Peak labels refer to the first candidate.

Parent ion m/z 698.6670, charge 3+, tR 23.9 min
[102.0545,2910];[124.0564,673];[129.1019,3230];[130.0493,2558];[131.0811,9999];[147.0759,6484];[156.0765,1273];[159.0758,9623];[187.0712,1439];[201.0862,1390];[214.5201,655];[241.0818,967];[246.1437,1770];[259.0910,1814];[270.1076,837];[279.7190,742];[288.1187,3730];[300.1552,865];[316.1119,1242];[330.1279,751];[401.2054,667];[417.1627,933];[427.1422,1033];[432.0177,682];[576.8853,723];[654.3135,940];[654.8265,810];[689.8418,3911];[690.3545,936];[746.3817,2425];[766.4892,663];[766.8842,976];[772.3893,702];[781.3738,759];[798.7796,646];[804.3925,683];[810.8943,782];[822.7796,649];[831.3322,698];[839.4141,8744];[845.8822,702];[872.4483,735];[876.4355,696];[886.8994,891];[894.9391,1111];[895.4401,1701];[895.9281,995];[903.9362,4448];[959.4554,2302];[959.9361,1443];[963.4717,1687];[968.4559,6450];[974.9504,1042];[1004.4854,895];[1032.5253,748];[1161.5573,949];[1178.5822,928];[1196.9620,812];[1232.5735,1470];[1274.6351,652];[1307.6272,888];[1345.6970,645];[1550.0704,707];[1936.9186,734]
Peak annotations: 147.08 (y1), 246.14 (y2), 876.44 (y8), 963.47 (y9), 1178.58 (y11), 1307.63 (y12), 654.31 (y12++), 689.84 (y13++), 746.38 (y14++), 810.89 (y15++), 839.41 (y16++), 903.94 (y17++), 968.46 (y18++), 159.08 (b2), 288.12 (b3), 417.16 (b4), 781.37 (b15++), 845.88 (b16++), 130.05 (y1-NH3), 300.16 (y3-NH3), 772.39 (y7-NH3), 1161.56 (y11-NH3), 894.94 (y17-H2O++), 959.46 (y18-H2O++), 959.94 (y18-NH3++), 270.11 (b3-H2O), 131.08 (a2), 187.07 (int EG), 201.09 (int AE), 241.08 (int EE-H2O), 259.09 (int EE), 316.11 (int EEG), 330.13 (int AEE), 102.05 (E immonium), 895.44 (y17-H2O++ 13C)
Peptide: SAEEGELAESKSSQKESAVQ (high)
Modified residues: none
Molecular formula: C84H140N24O38
Calculated monoisotopic mass: 2092.9760 Da
Intensity explained: 77%
Order not shown by the fragments: S1-A2, S10-K11, S13-K15, S17-A18

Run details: Sample: Homo sapiens. How were the ions fragmented? By HCD.